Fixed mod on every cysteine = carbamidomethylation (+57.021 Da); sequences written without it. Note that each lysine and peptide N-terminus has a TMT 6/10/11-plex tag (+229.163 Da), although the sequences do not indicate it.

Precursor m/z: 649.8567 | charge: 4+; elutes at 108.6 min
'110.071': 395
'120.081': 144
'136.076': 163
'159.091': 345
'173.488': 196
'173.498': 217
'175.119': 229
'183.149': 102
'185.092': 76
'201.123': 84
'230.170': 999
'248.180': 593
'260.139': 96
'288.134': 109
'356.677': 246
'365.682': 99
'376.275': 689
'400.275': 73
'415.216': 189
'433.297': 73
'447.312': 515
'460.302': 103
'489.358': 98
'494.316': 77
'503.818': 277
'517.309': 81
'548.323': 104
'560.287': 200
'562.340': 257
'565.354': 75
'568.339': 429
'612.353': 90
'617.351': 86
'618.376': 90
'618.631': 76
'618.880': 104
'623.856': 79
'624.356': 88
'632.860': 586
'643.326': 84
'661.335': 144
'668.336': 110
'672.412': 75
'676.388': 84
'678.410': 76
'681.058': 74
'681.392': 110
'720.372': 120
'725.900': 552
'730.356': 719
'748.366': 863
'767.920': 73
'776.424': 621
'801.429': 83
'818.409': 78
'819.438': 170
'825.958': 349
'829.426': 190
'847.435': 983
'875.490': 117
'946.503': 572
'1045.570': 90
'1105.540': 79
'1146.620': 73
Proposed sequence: NTDTSVVVTWEESKDAK (0.99)
Error: -0.9 ppm
Intensity explained: 70%
Bonds covered: 14 of 16
Order taken from the database: N1-D3
Annotated peaks: 376.275 = y1 | 447.312 = y2 | 562.340 = y3 | 460.302 = y4++ | 503.818 = y5++ | 568.339 = y6++ | 632.860 = y7++ | 725.900 = y8++ | 776.424 = y9++ | 825.958 = y10++ | 875.490 = y11++ | 560.287 = b3 | 661.335 = b4 | 748.366 = b5 | 847.435 = b6 | 946.503 = b7 | 1045.570 = b8 | 1146.620 = b9 | 623.856 = y7-H2O++ | 643.326 = b4-H2O | 730.356 = b5-H2O | 829.426 = b6-H2O | 720.372 = a5 | 819.438 = a6 | 201.123 = int. VT | 260.139 = int. TW-CO | 288.134 = int. TW | 159.091 = Imm-W | 230.170 = whole tag | 624.356 = y7-H2O++ isotope

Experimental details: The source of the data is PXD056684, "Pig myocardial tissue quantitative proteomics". The sample was prepared from Sus scrofa domesticus. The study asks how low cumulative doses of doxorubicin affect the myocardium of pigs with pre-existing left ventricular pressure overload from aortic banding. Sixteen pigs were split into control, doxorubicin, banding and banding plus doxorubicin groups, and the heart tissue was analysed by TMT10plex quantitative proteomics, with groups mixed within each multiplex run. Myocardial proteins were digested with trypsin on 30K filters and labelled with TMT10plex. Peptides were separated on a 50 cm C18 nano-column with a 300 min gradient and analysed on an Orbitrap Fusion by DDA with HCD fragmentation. Conditions of this sample: strain: Large White; material: myocardial tissue. Protein cleavage by trypsin. MS2 spectra: HCD, acquired on Orbitrap Fusion.